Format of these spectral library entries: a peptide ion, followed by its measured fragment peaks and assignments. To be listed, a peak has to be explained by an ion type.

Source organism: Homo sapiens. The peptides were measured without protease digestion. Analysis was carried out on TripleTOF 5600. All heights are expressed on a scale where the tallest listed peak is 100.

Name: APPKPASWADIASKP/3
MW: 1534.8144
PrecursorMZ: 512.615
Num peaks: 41
116.071 15 y_1
141.102 31 a_2
159.091 13 Imm-W
169.097 28 b_2
226.155 21 y_2-H2O
244.167 9 y_2
256.131 5 int. PAS
269.160 3 int. ASK-H2O
287.170 8 int. ASK
300.159 9 int. ADI
323.203 7 int. PPK
331.198 9 y_3
373.146 3 int. WAD
387.192 4 int. DIAS
394.245 3 b_4
402.236 26 y_4
442.216 3 int. PASW
481.277 3 int. PKPAS
515.317 11 y_5
571.792 5 y_11++
578.324 5 int. PPKPAS
628.276 7 int. PASWAD
630.340 16 y_6
649.372 9 b_7
667.361 6 int. PKPASW
701.386 12 y_7
807.452 7 a_8
817.433 3 b_8-H2O
835.448 21 b_8
906.481 12 b_9
1021.510 4 b_10
1027.514 4 y_10-H2O
1124.585 4 y_11-H2O
1134.616 9 b_11
1142.576 17 y_11
1205.633 7 b_12
1252.661 7 y_12-H2O
1367.732 81 y_13
1420.759 33 b_14
1464.795 16 y_14
1535.815 100 p
Estimated confidence: 0.99

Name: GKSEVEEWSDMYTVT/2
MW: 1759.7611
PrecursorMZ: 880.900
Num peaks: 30
104.053 24 Imm-M
136.074 100 Imm-Y
159.089 69 Imm-W
186.121 27 b_2
201.127 28 y_2-H2O
219.135 19 y_2
298.143 12 int. SEV-H2O
302.172 13 y_3-H2O
316.145 25 int. SEV
358.156 12 int. EVE
389.145 19 int. WSD
402.195 18 b_4
445.192 9 int. SEVE
501.268 23 b_5
574.235 15 b_10++
612.293 10 b_6-H2O
630.310 18 b_6
731.353 19 a_7
741.345 10 b_7-H2O
759.345 28 b_7
762.818 12 b_13-H2O++
798.363 9 y_7-H2O
812.357 11 b_14-H2O++
821.341 9 b_14++
927.442 11 b_8-H2O
945.437 24 b_8
1147.491 16 b_10
1278.529 9 b_11
1441.604 9 b_12
1542.668 23 b_13
Estimated confidence: 0.99

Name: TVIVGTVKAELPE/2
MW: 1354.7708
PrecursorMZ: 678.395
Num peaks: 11
173.126 25 a_2
201.124 30 b_2
245.112 100 y_2
314.208 20 b_3
686.384 9 y_6
943.504 9 y_9
998.586 5 b_10
1042.578 11 y_10
1111.678 6 b_11
1155.659 6 y_11
1355.786 10 p
Estimated confidence: 0.99

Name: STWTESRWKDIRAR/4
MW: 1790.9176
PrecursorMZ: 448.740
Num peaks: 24
161.097 1 a_2
189.082 5 b_2
246.153 3 y_2
357.157 1 b_3-H2O
385.228 2 y_3-NH3
498.317 3 y_4-NH3
515.335 69 y_4
568.976 2 y_13+++
569.309 3 y_13+++ iso1
613.350 1 y_5-NH3
700.880 2 y_11-NH3++
802.403 2 y_12++
1170.647 1 y_9-NH3
1187.690 2 y_9
1259.586 1 b_10-H2O
1277.603 16 b_10
1298.715 1 y_10-H2O
1316.717 3 y_10
1417.770 16 y_11
1585.809 2 y_12-H2O
1586.832 4 y_12-NH3
1603.859 77 y_12
1704.959 1 y_13
1791.929 100 p
Estimated confidence: 0.99

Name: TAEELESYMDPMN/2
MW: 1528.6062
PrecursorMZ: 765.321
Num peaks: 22
133.058 22 y_1
136.075 43 Imm-Y
264.107 32 y_2
302.135 20 b_3
344.128 50 y_3-NH3
361.151 100 y_3
372.175 17 int. EEL
413.171 12 b_4-H2O
431.174 30 b_4
476.184 23 y_4
544.263 21 b_5
607.216 12 y_5
655.304 16 b_6-H2O
673.301 32 b_6
742.314 10 b_7-H2O
760.333 20 b_7
770.276 13 y_6
905.395 14 b_8-H2O
986.364 14 y_8
1036.457 18 b_9-H2O
1054.435 11 b_9
1169.471 37 b_10
Estimated confidence: 0.99